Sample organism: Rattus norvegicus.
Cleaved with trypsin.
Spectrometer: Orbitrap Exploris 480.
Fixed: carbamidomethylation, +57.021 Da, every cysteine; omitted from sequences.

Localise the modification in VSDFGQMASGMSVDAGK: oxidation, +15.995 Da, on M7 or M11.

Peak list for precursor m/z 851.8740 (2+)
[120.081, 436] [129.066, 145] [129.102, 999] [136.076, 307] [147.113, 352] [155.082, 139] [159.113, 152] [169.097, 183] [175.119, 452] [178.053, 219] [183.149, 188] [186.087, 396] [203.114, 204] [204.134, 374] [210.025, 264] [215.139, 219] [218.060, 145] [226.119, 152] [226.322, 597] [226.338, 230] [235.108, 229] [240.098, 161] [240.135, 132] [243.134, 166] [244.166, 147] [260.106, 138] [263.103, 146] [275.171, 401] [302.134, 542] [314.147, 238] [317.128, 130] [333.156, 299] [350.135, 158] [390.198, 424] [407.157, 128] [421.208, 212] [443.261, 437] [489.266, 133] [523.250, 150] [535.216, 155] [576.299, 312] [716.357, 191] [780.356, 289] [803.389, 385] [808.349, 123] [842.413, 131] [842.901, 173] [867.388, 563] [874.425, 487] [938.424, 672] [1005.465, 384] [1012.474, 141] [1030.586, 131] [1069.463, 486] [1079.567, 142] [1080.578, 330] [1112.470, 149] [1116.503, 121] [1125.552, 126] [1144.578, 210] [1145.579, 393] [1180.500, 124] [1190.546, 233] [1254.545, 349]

Evidence: y8+ at 780.356, y9+ at 867.388 and y10+ at 938.424. Fits M11. Does not fit M7. Site = M11; peptide = VSDFGQMASGM[+15.9949]SVDAGK.

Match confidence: 0.99
Ion assignments: 120.081 [imm F] | 129.102 [y1-H2O+] | 147.113 [y1+] | 159.113 [a2+] | 169.097 [b2-H2O+] | 204.134 [y2+] | 275.171 [y3+] | 302.134 [b3+] | 317.128 [internal GQM] | 333.156 [internal FGQ] | 350.135 [internal SDF] | 390.198 [y4+] | 407.157 [internal SDFG] | 489.266 [y5+] | 576.299 [y6+] | 716.357 [y8-CH4SO+] | 780.356 [y8+] | 803.389 [y9-CH4SO+] | 867.388 [y9+] | 874.425 [y10-CH4SO+] | 938.424 [y10+] | 1005.465 [y11-CH4SO+] | 1069.463 [y11+] | 1180.500 [y12-NH3+] | 1190.546 [y13-CH4SO+] | 1254.545 [y13+]